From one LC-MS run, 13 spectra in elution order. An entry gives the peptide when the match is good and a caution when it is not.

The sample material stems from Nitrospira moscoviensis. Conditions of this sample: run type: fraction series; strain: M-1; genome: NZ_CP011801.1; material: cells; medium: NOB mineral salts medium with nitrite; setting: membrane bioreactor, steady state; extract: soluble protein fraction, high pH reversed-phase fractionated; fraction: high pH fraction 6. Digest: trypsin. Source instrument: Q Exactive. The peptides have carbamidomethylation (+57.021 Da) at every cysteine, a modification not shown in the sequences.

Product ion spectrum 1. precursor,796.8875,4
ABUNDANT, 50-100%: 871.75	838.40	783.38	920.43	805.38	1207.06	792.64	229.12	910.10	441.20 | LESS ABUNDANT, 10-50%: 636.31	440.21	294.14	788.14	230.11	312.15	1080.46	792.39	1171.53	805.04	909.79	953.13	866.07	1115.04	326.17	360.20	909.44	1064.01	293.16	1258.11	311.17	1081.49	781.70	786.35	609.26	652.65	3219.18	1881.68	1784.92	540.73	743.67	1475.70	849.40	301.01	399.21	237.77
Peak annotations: 360.20: y3 +ANR, 636.31: y5 +FE, 783.38: y6 +F, 920.43: y7 +H, 1080.46: y8 +C, 540.73: y8++, 609.26: y9++ +H, 1064.01: y18++, 1171.53: y20++ +NT, 1207.06: y21++ +A, 805.04: y21+++, 871.75: y23+++ +TV, 909.44: y24+++ +L, 230.11: b2 +QT, 786.35: y13-NH3++, 311.17: b3-H2O, 312.15: b3-NH3, 440.21: b4-H2O, 441.20: b4-NH3, 792.39: prec-NH3++++, 229.12: int(VE), 792.64: prec-NH3++++ isotope, 805.38: y21+++ isotope
Interpretation: QTVELTVANTGDRPIQVGSHCHFFEANR at M+1
ID confidence: 0.90
Modifications: only the fixed ones | Formula: C136H211N43O44S | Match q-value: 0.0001 | Source protein: Urease subunit beta (ureB, A0A0K2G9Q4) | Residues: 50-77 | Protein's organism: Nitrospira moscoviensis | Residues whose order the peaks leave open: Q1-T2, V3-E4, T6-V7, N9-T10, G11-S19, F24-E25, A26-R28

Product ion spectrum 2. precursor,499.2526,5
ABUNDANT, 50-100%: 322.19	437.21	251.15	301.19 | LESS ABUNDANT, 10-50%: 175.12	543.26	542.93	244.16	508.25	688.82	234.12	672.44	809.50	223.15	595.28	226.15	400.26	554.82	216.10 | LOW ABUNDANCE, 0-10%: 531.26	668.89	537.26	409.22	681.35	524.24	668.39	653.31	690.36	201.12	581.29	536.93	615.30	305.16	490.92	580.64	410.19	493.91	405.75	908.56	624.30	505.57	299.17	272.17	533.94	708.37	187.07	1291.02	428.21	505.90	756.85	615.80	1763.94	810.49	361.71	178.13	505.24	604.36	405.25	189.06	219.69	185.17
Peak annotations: 175.12: y1 +R, 508.25: y4 +ADF, 251.15: b2 +LH, 322.19: b3 +A, 437.21: b4 +N[Deamidated], 595.28: b6 +GT, 708.37: b7 +L, 542.93: b15+++, 580.64: b16+++ +L, 305.16: y2-NH3, 690.36: b7-H2O, 223.15: a2, 409.22: a4, 187.07: int(AN[Deamidated]), 201.12: int(SL), 216.10: int(GSA), 543.26: b15+++ isotope
Interpretation: LHAN[Deamidated]GTLHSLDVTHELVGSADFR at M+2
ID confidence: 0.90
Modifications: deamidation on N4 | Formula: C108H168N32O36 | Source protein: DNA gyrase subunit B (gyrB, A0A0K2G792) | Residues: 684-706 | Protein's organism: Nitrospira moscoviensis | Residues whose order the peaks leave open: L1-H2, G5-T6, H8-E15, V17-S19, A20-F22

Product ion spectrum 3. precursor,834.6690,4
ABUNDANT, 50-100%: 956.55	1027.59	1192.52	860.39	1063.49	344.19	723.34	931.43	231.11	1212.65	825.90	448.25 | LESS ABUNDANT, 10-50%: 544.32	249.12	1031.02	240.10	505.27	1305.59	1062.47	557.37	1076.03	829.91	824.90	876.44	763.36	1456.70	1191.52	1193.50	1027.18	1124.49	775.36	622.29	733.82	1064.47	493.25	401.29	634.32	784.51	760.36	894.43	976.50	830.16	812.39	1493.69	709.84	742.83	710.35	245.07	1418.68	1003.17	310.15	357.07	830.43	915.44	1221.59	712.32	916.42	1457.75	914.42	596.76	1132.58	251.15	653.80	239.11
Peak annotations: 448.25: y4, 505.27: y5 +G, 634.32: y6 +E, 763.36: y7 +E, 876.44: y8 +L, 1076.03: y19++, 1132.58: y20++ +L, 1221.59: y11-H2O, 824.90: y15-H2O++, 239.11: b2-H2O, 240.10: b2-NH3, 310.15: b3-H2O, 915.44: b8-H2O, 829.91: prec-NH3++++, 830.16: prec-NH3++++ isotope
Interpretation: QQAPEHLEHLTVQRPWGSYTVLEEGPGFK at M+2
ID confidence: 0.90
Modifications: none | Formula: C151H225N41O45 | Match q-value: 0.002 | Source protein: mannose-1-phosphate guanylyltransferase (cpsB, A0A0K2GG84) | Residues: 403-431 | Protein's organism: Nitrospira moscoviensis | Residues whose order the peaks leave open: Q1-H9, T11-V21, P26-K29

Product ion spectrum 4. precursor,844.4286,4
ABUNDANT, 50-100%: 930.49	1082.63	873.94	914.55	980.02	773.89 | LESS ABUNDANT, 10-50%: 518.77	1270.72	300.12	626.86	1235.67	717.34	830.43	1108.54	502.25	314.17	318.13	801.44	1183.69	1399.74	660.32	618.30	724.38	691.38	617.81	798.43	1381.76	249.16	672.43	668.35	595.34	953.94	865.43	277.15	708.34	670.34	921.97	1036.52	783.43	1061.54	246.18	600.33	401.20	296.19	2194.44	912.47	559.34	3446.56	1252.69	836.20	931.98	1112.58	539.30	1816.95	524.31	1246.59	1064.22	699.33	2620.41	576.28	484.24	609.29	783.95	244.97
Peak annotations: 539.30: y4, 668.35: y5 +E, 1036.52: y8 +RPD, 660.32: y11++ +PAD, 717.34: y12++ +N, 773.89: y13++ +I, 830.43: y14++ +L, 873.94: y15++ +S, 930.49: y16++ +I, 980.02: y17++ +V, 1061.54: y18++ +Y, 518.77: b9++, 576.28: b10++ +D, 708.34: b12++ +TY, 865.43: y15-NH3++, 921.97: y16-NH3++, 617.81: b11-H2O++, 618.30: b11-NH3++, 699.33: b12-H2O++
Interpretation: EVHKLDNLSDTYVISLINPADRPDENHLR at M+1
ID confidence: 0.85
Modifications: none | Formula: C146H233N43O49 | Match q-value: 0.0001 | Source protein: Putative Response regulator, CheY like (Modular protein) (NITMOv2_2469, A0A0K2GE55) | Residues: 67-95 | Protein's organism: Nitrospira moscoviensis | Residues whose order the peaks leave open: E1-S9, P19-D21, R22-D24, N26-R29

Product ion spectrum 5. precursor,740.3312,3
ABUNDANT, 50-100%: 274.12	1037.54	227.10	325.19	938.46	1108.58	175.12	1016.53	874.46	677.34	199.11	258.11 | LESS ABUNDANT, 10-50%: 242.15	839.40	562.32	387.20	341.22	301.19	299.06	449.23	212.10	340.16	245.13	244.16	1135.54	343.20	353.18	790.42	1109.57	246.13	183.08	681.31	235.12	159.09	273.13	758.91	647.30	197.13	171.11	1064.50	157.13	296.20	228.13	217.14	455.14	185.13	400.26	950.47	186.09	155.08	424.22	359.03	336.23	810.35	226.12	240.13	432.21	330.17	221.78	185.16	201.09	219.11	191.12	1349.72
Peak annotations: 449.23: y4, 562.32: y5 +L, 677.34: y6 +D, 790.42: y7 +L, 950.47: y8 +C, 1064.50: y9 +N, 1135.54: y10 +A, 681.31: y12++ +PE, 274.12: b2 +LC, 387.20: b3 +I, 432.21: y4-NH3, 330.17: y6-H2O++, 246.13: a2
Interpretation: LCIM[Oxidation]YCPEANCLDLNSTK at M+1
ID confidence: 0.90
Modifications: oxidation on M4 | Formula: C91H148N24O32S4 | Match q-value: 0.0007 | Source protein: Pyruvate:ferredoxin oxidoreductase epsilon subunit (porE, A0A0K2G8E5) | Residues: 20-37 | Protein's organism: Nitrospira moscoviensis | Residues whose order the peaks leave open: L1-C2, M4-C6, P7-E8, N15-K18

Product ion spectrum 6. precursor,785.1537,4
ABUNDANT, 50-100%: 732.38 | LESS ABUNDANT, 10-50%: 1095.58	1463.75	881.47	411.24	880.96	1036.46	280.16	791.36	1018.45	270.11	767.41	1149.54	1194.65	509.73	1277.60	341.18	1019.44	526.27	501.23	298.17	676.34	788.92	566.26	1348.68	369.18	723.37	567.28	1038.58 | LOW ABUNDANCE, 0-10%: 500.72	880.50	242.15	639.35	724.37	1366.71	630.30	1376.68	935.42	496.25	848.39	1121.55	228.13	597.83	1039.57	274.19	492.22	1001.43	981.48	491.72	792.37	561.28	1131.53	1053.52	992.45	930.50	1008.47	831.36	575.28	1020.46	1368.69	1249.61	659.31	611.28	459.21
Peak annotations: 274.19: y2 +VR, 411.24: y3 +H, 526.27: y4 +D, 639.35: y5 +L, 767.41: y6 +Q, 880.50: y7 +I, 1038.58: y9 +GT, 1095.58: y10 +G, 1194.65: y11 +V, 597.83: y11++, 1366.71: y13 +GD, 1463.75: y14 +P, 732.38: y14++, 788.92: y15++ +L, 880.96: y17++ +PS, 930.50: y18++ +V, 676.34: b5, 791.36: b6 +N[Deamidated], 848.39: b7 +G, 935.42: b8 +S, 1036.46: b9 +T, 1149.54: b10 +I, 575.28: b10++, 1277.60: b11 +Q, 1376.68: b12 +V, 1249.61: b24++, 1348.68: y13-H2O, 723.37: y14-H2O++, 659.31: b5-NH3, 831.36: b7-NH3, 459.21: b8-H2O++, 1018.45: b9-H2O, 1019.44: b9-NH3, 509.73: b9-H2O++, 1131.53: b10-H2O, 630.30: b11-H2O++, 1008.47: a9, 1121.55: a10, 228.13: int(QV), 242.15: int(IQ), 270.11: int(PGD), 280.16: int(PSL-H2O), 298.17: int(PSL), 369.18: int(PGDV), 567.28: int(PSLPGD), 881.47: y17++ isotope
Interpretation: QYRVEN[Deamidated]GSTIQVPSLPGDVGGTIQLDHVR at M+1
ID confidence: 0.90
Modifications: deamidation on N6 | Formula: C135H218N40O46 | Source protein: Large ribosomal subunit protein bL21 (rplU, A0A0K2G982) | Residues: 11-39 | Protein's organism: Nitrospira moscoviensis | Residues whose order the peaks leave open: Q1-E5, P13-S14, G17-D18, G21-T22, V28-R29

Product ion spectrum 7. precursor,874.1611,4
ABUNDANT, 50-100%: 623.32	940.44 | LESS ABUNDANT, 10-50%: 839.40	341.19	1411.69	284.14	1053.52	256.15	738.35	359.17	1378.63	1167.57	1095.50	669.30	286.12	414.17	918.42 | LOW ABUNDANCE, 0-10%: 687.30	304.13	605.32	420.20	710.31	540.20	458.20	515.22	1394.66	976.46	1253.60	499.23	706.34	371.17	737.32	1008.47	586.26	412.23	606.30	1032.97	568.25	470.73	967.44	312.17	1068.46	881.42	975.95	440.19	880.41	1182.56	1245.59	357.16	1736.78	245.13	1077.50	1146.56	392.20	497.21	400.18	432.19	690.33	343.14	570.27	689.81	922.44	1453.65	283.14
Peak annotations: 341.19: y3 +HGK, 412.23: y4 +A, 623.32: y6 +PN, 312.17: y6++, 738.35: y7 +D, 839.40: y8 +T, 420.20: y8++, 940.44: y9 +T, 470.73: y9++, 1053.52: y10 +I, 1167.57: y11 +N, 1411.69: y13 +PF, 706.34: y13++, 975.95: y18++, 1253.60: y25++, 432.19: b4, 1378.63: b27++, 606.30: y6-NH3, 922.44: y9-H2O, 1394.66: y13-NH3, 967.44: y18-NH3++, 414.17: b4-H2O, 515.22: b5-H2O, 586.26: b6-H2O, 687.30: b7-H2O, 1032.97: b21-H2O++, 245.13: int(PF), 256.15: int(PW-CO), 283.14: int(PNA), 284.14: int(PW), 286.12: int(TW[Oxidation]-H2O), 304.13: int(TW[Oxidation]), 359.17: int(PFN), 371.17: int(PWS), 499.23: int(PWSGA), 976.46: y18++ isotope
Interpretation: AGTW[Oxidation]TATPWSGAGLAVHTGEDPFNITTDPNAHGK
ID confidence: 0.20
Lower-ranked matches: AGTW[Oxidation]TATPWSGAGIAVHTGEDPFNITTDPNAHGK, probability 0.20

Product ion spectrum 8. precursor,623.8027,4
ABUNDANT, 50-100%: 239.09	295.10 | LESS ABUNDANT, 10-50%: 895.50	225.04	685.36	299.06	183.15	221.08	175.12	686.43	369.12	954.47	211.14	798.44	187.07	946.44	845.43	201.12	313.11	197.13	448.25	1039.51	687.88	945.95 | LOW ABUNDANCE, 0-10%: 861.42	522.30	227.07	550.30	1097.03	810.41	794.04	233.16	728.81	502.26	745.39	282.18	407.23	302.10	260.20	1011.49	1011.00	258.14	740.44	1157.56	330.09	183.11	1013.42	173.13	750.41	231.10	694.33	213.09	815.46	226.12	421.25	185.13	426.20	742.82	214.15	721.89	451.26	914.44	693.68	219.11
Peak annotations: 175.12: y1 +R, 522.30: y4 +YAI, 685.36: y5 +Y, 798.44: y6 +L, 895.50: y7 +P, 448.25: y7++, 687.88: y10++ +RWH, 745.39: y11++ +D, 845.43: y13++ +AE, 954.47: y14++ +W[Dioxidation], 1011.00: y15++ +L, 1039.51: y16++ +G, 1097.03: y17++ +D, 945.95: y14-NH3++, 302.10: int(GED)
Interpretation: IGEDGLW[Dioxidation]AEDRWHPLYYAIR
ID confidence: 0.90
Modifications: dioxidation on W7 | Formula: C115H162N30O33 | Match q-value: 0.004 | Residues whose order the peaks leave open: I1-E3, A8-E9, R11-H13, Y17-I19

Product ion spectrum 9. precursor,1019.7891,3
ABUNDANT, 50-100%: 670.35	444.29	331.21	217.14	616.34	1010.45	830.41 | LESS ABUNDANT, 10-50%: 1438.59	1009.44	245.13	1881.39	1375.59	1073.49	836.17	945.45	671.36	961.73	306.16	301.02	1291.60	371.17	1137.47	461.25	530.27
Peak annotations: 331.21: y3 +GVR, 444.29: y4 +L, 616.34: y6 +GD, 1009.44: y9 +DMM[Oxidation], 1438.59: y13, 245.13: b2 +IM, 530.27: b5 +TSP, 830.41: y8-CH4SO, 217.14: a2, 371.17: int(PIC), 1010.45: y9 isotope
Interpretation: IMTSPICTIEGSQTVDDAQDMM[Oxidation]GDLGVR at M+1
ID confidence: 0.50
Lower-ranked matches: IMTSPICTIEGSQTVDDAQDM[Oxidation]MGDLGVR at M+1, probability 0.40
Source protein: CBS domain-containing protein (NITMOv2_1735, A0A0K2GB32) | Residues: 73-100 | Protein's organism: Nitrospira moscoviensis

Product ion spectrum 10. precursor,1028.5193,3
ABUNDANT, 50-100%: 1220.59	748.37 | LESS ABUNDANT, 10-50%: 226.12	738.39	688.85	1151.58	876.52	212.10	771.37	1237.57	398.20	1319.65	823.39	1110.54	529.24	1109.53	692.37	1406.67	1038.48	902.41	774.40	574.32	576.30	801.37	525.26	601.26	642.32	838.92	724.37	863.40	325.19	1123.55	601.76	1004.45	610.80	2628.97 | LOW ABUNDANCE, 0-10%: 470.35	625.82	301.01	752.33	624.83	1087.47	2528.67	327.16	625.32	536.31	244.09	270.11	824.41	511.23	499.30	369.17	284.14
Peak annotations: 692.37: y6, 823.39: y7 +M, 1123.55: y11, 1220.59: y12 +P, 610.80: y12++, 1319.65: y13 +V, 724.37: b6, 1151.58: b11, 576.30: b11++, 624.83: b12++ +P, 688.85: b13++ +Q, 738.39: b14++ +V, 525.26: y10-NH3++, 325.19: b3-H2O, 511.23: b10-NH3++, 244.09: int(GAD), 398.20: int(PGTAA), 529.24: int(PGTAAM)
Interpretation: VKDLMHAGADLPQVAESVPGTAAMLEMTAK at M+2
ID confidence: 0.90
Modifications: none | Formula: C132H221N35O43S3 | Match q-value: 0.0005 | Source protein: D-arabinose 5-phosphate isomerase (kdsD, A0A0K2GFH1) | Residues: 219-248 | Protein's organism: Nitrospira moscoviensis | Residues whose order the peaks leave open: V1-H6, A7-L11, A15-S17, G20-A23, L25-K30

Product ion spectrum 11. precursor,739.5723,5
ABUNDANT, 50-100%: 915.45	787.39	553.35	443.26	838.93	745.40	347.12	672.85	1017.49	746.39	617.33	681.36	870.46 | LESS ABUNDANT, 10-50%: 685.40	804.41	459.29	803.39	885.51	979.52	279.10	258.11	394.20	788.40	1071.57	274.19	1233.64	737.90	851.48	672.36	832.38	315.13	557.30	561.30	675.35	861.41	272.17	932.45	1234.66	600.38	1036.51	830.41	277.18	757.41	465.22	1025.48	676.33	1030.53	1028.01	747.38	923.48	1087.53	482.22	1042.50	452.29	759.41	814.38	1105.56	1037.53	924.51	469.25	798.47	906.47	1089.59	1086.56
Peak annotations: 443.26: y4, 557.30: y5 +N, 685.40: y6 +K, 798.47: y7 +I, 885.51: y8 +S, 1089.59: y10 +GF, 1233.64: y12 +GS, 617.33: y12++, 681.36: y13++ +Q, 737.90: y14++ +L, 838.93: y16++ +DS, 832.38: b8, 1042.50: b10 +PL, 672.36: y13-H2O++, 672.85: y13-NH3++, 830.41: y16-NH3++, 814.38: b8-H2O, 1025.48: b10-NH3, 258.11: int(GAE)
Interpretation: VIMDSQSAPLLQGAEVDYVDSLQGSGFSIKNPQAK at M+1
ID confidence: 0.90
Modifications: none | Formula: C161H258N42O55S | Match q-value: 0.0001 | Source protein: Iron-sulfur cluster insertion protein ErpA 2 (erpA, A0A0K2GHP6) | Residues: 61-95 | Protein's organism: Nitrospira moscoviensis | Residues whose order the peaks leave open: V1-A8, P9-L10, L11-V19, D20-S21, G24-S25, G26-F27, P32-K35

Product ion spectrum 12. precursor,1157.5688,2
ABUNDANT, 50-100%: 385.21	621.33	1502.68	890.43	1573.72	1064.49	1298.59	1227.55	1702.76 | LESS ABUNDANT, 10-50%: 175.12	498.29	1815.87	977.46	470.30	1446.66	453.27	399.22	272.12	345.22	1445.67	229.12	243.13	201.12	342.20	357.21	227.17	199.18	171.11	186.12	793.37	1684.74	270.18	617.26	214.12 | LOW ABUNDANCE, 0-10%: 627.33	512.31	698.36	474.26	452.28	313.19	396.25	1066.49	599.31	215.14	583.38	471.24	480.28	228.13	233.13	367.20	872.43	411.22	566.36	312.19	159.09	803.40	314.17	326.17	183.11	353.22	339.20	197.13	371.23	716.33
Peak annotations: 175.12: y1 +R, 345.22: y3 +AV, 474.26: y4 +E, 621.33: y5 +F, 793.37: y7 +GD, 890.43: y8 +P, 977.46: y9 +S, 1064.49: y10 +S, 1227.55: y11 +Y, 1298.59: y12 +A, 1445.67: y13 +F, 1502.68: y14 +G, 1573.72: y15 +A, 1702.76: y16 +E, 171.11: b2 +LG, 270.18: b3 +V, 385.21: b4 +D, 498.29: b5 +I, 872.43: y8-H2O, 1684.74: y16-H2O, 367.20: b4-H2O, 480.28: b5-H2O, 357.21: a4, 470.30: a5, 199.18: int(II-CO), 201.12: int(DI-CO), 215.14: int(IE-CO), 227.17: int(II), 229.12: int(DI), 243.13: int(IE), 272.12: int(GVD), 314.17: int(IEA), 342.20: int(DII), 471.24: int(DIIE), 617.26: int(PGDFEA), 1446.66: y13 isotope
Interpretation: LGVDIIEAGFAYSSPGDFEAVR at M+1
ID confidence: 0.99
Modifications: none | Formula: C105H157N25O34 | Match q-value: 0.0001 | Source protein: 2-isopropylmalate synthase (leuA, A0A0K2G8K3) | Residues: 38-59 | Protein's organism: Nitrospira moscoviensis | Residues whose order the peaks leave open: L1-G2, G16-D17, A20-V21

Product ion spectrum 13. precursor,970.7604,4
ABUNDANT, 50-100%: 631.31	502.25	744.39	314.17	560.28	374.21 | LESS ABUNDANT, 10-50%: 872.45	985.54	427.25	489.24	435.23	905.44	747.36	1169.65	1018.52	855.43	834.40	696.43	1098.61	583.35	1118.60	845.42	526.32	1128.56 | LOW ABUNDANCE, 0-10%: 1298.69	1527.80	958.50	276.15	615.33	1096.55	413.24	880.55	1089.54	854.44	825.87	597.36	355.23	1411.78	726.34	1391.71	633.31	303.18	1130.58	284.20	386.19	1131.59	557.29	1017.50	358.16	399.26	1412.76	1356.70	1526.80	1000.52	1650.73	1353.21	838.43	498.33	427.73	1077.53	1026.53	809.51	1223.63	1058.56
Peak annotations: 303.18: y2 +QR, 374.21: y3 +A, 489.24: y4 +D, 560.28: y5 +A, 631.31: y6 +A, 744.39: y7 +L, 872.45: y8 +Q, 985.54: y9 +L, 1098.61: y10 +L, 1169.65: y11 +A, 1298.69: y12 +E, 1411.78: y13 +L, 1526.80: y14 +D, 1130.58: y20++, 1223.63: y22++ +AD, 1000.52: y28+++, 314.17: b3 +ALE, 427.25: b4 +L, 526.32: b5 +V, 583.35: b6 +G, 696.43: b7 +L, 809.51: b8 +L, 880.55: b9 +A, 854.44: y8-H2O, 855.43: y8-NH3, 427.73: y8-H2O++, 399.26: a4, 498.33: a5, 284.20: int(GLL), 355.23: int(LLQ), 358.16: int(DEI), 1527.80: y14 isotope
Interpretation: ALELVGLLAGSSPKPADEIESM[Oxidation]KDLEALLQLAADAQR at M+1
ID confidence: 0.98
Modifications: oxidation on M22 | Formula: C168H284N44O58S | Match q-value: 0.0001 | Source protein: Uncharacterized protein (NITMOv2_4574, A0A0K2GK18) | Residues: 62-98 | Protein's organism: Nitrospira moscoviensis | Residues whose order the peaks leave open: A1-E3, G10-P15, A16-D17, E18-K23, Q36-R37